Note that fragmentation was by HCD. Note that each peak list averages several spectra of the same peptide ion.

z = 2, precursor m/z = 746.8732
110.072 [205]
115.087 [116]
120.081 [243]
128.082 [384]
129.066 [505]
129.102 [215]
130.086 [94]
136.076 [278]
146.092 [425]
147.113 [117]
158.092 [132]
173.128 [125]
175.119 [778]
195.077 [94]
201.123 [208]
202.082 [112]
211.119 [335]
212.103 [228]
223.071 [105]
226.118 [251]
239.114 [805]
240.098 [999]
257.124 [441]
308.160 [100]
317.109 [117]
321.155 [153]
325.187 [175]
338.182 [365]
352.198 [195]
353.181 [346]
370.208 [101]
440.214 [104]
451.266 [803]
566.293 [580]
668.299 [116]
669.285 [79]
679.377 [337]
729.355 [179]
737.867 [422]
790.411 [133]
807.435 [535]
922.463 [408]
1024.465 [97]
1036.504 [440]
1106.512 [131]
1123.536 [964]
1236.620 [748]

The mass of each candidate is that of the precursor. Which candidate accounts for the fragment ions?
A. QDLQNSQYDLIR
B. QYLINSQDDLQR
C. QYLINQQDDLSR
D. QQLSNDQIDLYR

Final answer: D, QQLSNDQIDLYR. Series b and y, matched ions: 3 for A, 1 for B, 1 for C and 12 for D.

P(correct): 99%
Fragment annotation: 240.10: b2-NH3 | 1123.54: y9 | 239.11: b2-H2O | 451.27: y3 | 175.12: y1 | 1236.62: y10 | 566.29: y4 | 807.44: y6 | 257.12: b2 | 1036.50: y8 | 737.87: prec-H2O++ | 922.46: y7 | 338.18: y2 | 353.18: b3-NH3 | 679.38: y5 | 136.08: Y immonium | 201.12: internal LS | 352.20: b3-H2O | 321.16: y2-NH3 | 790.41: y6-NH3 | 158.09: y1-NH3 | 1106.51: y9-NH3 | 173.13: internal LS-CO | 317.11: internal SND | 668.30: b6-H2O | 202.08: internal SN | 440.21: b4-NH3 | 370.21: b3 | 1024.47: b9-H2O | 669.29: b6-NH3